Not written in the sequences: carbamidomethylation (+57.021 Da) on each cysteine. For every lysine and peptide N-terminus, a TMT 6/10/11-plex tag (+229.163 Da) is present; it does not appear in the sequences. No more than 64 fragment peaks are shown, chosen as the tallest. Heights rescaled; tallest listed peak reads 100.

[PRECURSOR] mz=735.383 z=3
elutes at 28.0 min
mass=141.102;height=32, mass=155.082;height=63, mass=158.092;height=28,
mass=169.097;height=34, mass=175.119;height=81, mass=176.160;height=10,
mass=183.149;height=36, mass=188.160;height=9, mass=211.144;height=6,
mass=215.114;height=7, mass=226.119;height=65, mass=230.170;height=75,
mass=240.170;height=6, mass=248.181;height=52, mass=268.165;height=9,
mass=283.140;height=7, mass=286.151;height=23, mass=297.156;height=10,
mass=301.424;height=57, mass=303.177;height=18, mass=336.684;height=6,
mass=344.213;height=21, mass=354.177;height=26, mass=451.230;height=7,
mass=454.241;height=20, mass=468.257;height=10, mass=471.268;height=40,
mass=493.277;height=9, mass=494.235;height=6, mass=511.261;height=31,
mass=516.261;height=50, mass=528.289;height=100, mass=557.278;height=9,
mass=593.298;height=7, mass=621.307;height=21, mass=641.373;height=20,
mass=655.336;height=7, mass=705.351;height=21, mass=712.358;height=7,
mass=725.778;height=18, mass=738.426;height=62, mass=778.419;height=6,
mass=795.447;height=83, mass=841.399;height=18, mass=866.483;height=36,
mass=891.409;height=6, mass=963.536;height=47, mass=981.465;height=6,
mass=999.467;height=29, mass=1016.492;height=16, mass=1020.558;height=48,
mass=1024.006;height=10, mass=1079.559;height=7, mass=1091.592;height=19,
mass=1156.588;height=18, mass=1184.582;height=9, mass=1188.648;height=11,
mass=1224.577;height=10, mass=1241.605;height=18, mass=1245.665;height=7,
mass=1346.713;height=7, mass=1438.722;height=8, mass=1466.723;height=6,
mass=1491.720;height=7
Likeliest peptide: NGDRGETGPAGPAGPIGPAGAR
Reliability: very high, 99%
Share of listed intensity explained: 84%; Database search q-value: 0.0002; Protein match: Collagen alpha-1(I) chain (Col1a1, P11087); Organism: Mus musculus; Stretches of unproven order: G2-D3, G5-E6, P18-A19, G20-A21
Fragment assignments:
mass=141.102;height=32 <int(PA-CO)>, mass=155.082;height=63 <int(GP)>, mass=158.092;height=28 <y1-NH3>,
mass=169.097;height=34 <int(PA)>, mass=175.119;height=81 <y1>, mass=176.160;height=10 <?>,
mass=183.149;height=36 <int(PI-CO)>, mass=188.160;height=9 <?>, mass=211.144;height=6 <int(PI)>,
mass=215.114;height=7 <?>, mass=226.119;height=65 <int(GPA)>, mass=230.170;height=75 <tag ion>,
mass=240.170;height=6 <?>, mass=248.181;height=52 <?>, mass=268.165;height=9 <int(GPI)>,
mass=283.140;height=7 <int(GPAG)>, mass=286.151;height=23 <y3-NH3>, mass=297.156;height=10 <int(AGPA)>,
mass=301.424;height=57 <?>, mass=303.177;height=18 <y3>, mass=336.684;height=6 <b4 2+>,
mass=344.213;height=21 <b1>, mass=354.177;height=26 <?>, mass=451.230;height=7 <int(PAGPAG)>,
mass=454.241;height=20 <y5-NH3>, mass=468.257;height=10 <?>, mass=471.268;height=40 <y5>,
mass=493.277;height=9 <int(PAGPIG)>, mass=494.235;height=6 <?>, mass=511.261;height=31 <y6-NH3>,
mass=516.261;height=50 <b3>, mass=528.289;height=100 <y6>, mass=557.278;height=9 <b9 2+>,
mass=593.298;height=7 <?>, mass=621.307;height=21 <b11 2+>, mass=641.373;height=20 <y7>,
mass=655.336;height=7 <b4-NH3>, mass=705.351;height=21 <b13 2+>, mass=712.358;height=7 <b5-NH3>,
mass=725.778;height=18 <?>, mass=738.426;height=62 <y8>, mass=778.419;height=6 <y9-NH3>,
mass=795.447;height=83 <y9>, mass=841.399;height=18 <b6-NH3>, mass=866.483;height=36 <y10>,
mass=891.409;height=6 <?>, mass=963.536;height=47 <y11>, mass=981.465;height=6 <?>,
mass=999.467;height=29 <b8-NH3>, mass=1016.492;height=16 <b8>, mass=1020.558;height=48 <y12>,
mass=1024.006;height=10 <?>, mass=1079.559;height=7 <?>, mass=1091.592;height=19 <y13>,
mass=1156.588;height=18 <a10>, mass=1184.582;height=9 <b10>, mass=1188.648;height=11 <y14>,
mass=1224.577;height=10 <b11-NH3>, mass=1241.605;height=18 <b11>, mass=1245.665;height=7 <y15>,
mass=1346.713;height=7 <y16>, mass=1438.722;height=8 <a14>, mass=1466.723;height=6 <b14>,
mass=1491.720;height=7 <?>

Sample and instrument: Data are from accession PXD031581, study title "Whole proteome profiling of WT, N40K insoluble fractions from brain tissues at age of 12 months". The sample under study is from Mus musculus. The proteins underwent trypsin digestion. The spectra come from Q Exactive HF, and fragmentation was by HCD.